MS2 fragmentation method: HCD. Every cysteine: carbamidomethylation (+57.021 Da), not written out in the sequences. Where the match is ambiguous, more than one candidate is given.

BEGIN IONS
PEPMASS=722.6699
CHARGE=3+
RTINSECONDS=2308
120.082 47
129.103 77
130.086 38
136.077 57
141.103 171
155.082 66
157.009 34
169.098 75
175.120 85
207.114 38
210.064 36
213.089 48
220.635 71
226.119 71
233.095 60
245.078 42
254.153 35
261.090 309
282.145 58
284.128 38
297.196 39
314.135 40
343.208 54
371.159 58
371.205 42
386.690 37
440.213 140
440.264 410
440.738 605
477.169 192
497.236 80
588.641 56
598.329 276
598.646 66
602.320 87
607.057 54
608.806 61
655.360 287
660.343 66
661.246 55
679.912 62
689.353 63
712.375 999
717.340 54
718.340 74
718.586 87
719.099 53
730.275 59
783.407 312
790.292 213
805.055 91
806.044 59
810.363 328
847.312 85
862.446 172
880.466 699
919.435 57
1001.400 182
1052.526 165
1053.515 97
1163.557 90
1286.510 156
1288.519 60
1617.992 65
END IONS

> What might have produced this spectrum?
METDPSEGPGLGDPAGGGTPPAR
Certainty: 99%

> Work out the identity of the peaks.
175.120 → y1
343.208 → y3
440.264 → y4
220.635 → y4^2
598.329 → y6
655.360 → y7
712.375 → y8
783.407 → y9
880.466 → y10
440.738 → y10^2
1052.526 → y12
660.343 → y15^2
261.090 → b2
477.169 → b4
661.246 → b6
790.292 → b7
847.312 → b8
1001.400 → b10
1286.510 → b13
862.446 → y10-H2O
233.095 → a2
141.103 → int PA-CO
155.082 → int GP
169.098 → int PA
213.089 → int DP
226.119 → int PAG
314.135 → int TDP
371.159 → int PSEG
440.213 → int PGLGD